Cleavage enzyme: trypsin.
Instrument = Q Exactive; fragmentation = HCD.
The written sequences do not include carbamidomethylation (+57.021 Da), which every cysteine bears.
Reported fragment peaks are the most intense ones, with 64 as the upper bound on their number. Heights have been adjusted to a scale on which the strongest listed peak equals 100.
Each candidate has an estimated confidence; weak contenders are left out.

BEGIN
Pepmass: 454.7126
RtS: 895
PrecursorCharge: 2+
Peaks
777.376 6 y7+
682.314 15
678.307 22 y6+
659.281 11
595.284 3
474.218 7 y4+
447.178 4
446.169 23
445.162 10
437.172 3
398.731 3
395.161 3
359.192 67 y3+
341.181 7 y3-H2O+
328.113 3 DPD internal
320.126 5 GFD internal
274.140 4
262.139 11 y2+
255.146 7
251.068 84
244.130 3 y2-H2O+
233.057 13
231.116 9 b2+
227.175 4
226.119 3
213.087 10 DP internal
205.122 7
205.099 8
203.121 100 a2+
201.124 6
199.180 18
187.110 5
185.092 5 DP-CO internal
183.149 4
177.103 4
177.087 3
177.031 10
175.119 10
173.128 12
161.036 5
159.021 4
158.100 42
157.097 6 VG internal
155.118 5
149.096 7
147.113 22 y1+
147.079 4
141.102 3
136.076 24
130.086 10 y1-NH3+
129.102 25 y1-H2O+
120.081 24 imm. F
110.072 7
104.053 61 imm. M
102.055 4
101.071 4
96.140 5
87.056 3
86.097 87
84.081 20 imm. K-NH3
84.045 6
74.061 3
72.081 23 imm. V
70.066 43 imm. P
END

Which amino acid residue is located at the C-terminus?
Lysine, i.e. K.

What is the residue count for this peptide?
Residue count: 8.

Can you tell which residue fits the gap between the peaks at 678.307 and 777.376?
The peaks are 99.069 apart, matching valine (V) with residue mass 99.068.

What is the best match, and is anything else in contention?
#1 MVGFDPDK (confidence 99%)